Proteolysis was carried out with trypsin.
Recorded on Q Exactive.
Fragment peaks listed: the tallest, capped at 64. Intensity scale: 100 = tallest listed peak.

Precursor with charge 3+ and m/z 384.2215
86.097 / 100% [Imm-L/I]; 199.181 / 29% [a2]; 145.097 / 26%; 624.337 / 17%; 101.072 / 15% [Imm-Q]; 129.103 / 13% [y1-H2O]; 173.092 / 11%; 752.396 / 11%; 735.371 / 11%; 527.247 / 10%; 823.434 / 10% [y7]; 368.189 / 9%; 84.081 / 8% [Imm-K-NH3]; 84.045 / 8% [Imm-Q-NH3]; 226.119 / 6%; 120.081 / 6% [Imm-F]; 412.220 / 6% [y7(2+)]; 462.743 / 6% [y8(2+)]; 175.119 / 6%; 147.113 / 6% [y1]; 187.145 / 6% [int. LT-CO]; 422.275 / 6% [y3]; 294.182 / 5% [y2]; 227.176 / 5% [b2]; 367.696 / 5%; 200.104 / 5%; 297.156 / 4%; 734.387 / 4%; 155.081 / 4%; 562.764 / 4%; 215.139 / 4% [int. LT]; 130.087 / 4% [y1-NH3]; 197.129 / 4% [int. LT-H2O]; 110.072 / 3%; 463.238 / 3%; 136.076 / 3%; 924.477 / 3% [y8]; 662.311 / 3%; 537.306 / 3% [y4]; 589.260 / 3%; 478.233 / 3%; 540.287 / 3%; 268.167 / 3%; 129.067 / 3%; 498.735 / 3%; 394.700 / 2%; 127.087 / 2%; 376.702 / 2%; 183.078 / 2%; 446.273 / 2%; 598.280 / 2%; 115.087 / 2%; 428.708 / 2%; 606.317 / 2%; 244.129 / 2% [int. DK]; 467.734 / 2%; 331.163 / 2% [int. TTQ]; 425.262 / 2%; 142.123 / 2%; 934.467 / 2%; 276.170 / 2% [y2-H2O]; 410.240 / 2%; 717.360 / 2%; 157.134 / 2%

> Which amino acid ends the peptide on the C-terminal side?
That is lysine (K).

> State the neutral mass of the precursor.
1149.643 Da, i.e. (m/z − 1.00728) × 3.

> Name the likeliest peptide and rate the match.
1) LLTTQGDKFK (high)